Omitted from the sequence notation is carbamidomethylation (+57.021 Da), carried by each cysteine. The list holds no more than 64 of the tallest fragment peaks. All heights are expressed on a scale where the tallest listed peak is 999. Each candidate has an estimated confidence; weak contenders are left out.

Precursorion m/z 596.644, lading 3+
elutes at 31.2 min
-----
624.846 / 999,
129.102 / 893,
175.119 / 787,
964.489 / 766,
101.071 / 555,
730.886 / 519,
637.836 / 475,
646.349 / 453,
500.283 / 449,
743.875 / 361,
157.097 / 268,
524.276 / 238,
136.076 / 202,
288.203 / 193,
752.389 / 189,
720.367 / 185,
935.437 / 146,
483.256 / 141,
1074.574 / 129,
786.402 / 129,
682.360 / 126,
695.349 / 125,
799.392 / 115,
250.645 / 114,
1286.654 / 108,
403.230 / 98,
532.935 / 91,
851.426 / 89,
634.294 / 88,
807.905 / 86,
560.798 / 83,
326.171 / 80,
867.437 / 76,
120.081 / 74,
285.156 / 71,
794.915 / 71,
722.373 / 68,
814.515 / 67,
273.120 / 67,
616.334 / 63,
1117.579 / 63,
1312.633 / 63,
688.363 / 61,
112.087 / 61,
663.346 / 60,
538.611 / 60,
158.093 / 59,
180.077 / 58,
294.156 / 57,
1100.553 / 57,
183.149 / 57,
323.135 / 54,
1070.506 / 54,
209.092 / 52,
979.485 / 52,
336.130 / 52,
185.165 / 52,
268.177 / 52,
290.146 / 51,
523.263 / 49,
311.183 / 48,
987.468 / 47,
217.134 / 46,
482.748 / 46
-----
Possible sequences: {"GVQPDK[Carbamyl]RPFGYPLDR": "tentative, 45%", "[Carbamyl]-GVQPDKRPFGYPLDR": "doubtful, 20%"}
The fragments leave the site open.
Measured neutral mass: 1786.910 Da
Peak annotations, assuming the first:
m/z 101.071: Imm-Q
m/z 112.087: Imm-R-NH3
m/z 120.081: Imm-F
m/z 129.102: a2
m/z 136.076: Imm-Y
m/z 157.097: b2
m/z 158.093: y1-NH3
m/z 175.119: y1
m/z 250.645: y4 2+
m/z 273.120: y2-NH3
m/z 285.156: b3
m/z 290.146: y2
m/z 326.171: int. PLD
m/z 403.230: y3
m/z 482.748: y8 2+
m/z 483.256: y4-NH3
m/z 500.283: y4
m/z 560.798: y9 2+
m/z 637.836: y10-NH3 2+
m/z 646.349: y10 2+
m/z 663.346: y5
m/z 695.349: y11-NH3 2+
m/z 720.367: y6
m/z 743.875: y12-NH3 2+
m/z 752.389: y12 2+
m/z 807.905: y13-NH3 2+
m/z 867.437: y7
m/z 964.489: y8

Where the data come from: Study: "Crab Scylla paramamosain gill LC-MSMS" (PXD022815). The sample was prepared from Scylla paramamosain. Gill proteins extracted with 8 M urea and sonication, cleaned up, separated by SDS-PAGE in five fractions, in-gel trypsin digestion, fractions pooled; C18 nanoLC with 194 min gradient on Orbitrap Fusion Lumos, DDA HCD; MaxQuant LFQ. Protease used: trypsin. The fragmentation method was HCD, and the measurements were made on Orbitrap Fusion Lumos.